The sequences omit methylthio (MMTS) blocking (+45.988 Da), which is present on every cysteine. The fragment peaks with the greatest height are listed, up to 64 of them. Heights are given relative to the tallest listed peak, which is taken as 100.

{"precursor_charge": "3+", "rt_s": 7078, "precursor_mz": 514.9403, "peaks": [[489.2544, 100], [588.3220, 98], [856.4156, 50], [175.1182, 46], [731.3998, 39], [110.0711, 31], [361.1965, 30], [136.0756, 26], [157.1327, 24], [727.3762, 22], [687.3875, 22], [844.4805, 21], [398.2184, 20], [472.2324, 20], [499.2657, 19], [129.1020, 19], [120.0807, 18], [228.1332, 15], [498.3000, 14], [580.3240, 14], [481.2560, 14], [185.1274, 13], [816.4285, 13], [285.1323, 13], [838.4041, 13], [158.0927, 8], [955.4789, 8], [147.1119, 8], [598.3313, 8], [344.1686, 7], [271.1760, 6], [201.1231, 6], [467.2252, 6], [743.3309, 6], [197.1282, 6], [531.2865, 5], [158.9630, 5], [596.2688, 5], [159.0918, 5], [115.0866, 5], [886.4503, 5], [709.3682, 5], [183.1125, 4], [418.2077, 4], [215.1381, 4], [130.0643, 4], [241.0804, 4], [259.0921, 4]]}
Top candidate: IFHTVEEVVQWR (near certain, 99%)
Mods: none
Error: +0.0 ppm
Bonds covered: 9 of 11
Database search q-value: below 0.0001
From protein: Pantoate--beta-alanine ligase (PAN6, P40459)
Location: 3-14
Precursor neutral mass: 1541.799 Da
Stretches of unproven order: I1-H3
Assigned peaks: 110.0711 -> Imm-H, 120.0807 -> Imm-F, 158.0927 -> y1-NH3, 159.0918 -> Imm-W, 175.1182 -> y1, 183.1125 -> internal-TV-H2O, 201.1231 -> internal-TV, 228.1332 -> internal-VQ, 241.0804 -> internal-EE-H2O, 259.0921 -> internal-EE, 285.1323 -> internal-FH, 344.1686 -> y2-NH3, 361.1965 -> y2, 398.2184 -> b3, 467.2252 -> internal-HTVE, 472.2324 -> y3-NH3, 481.2560 -> b4-H2O, 489.2544 -> y3, 499.2657 -> b4, 580.3240 -> b5-H2O, 588.3220 -> y4, 598.3313 -> b5, 687.3875 -> y5, 709.3682 -> b6-H2O, 727.3762 -> b6, 816.4285 -> y6, 838.4041 -> b7-H2O, 856.4156 -> b7, 955.4789 -> b8

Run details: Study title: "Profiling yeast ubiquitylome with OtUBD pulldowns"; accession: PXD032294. Biological source: Saccharomyces cerevisiae. Recorded for this sample: material: whole cell lysate, affinity pulldown eluate; medium: YPD; time: mid-exponential phase. The protein sample was treated with trypsin for digestion. The measurements were made on Q Exactive.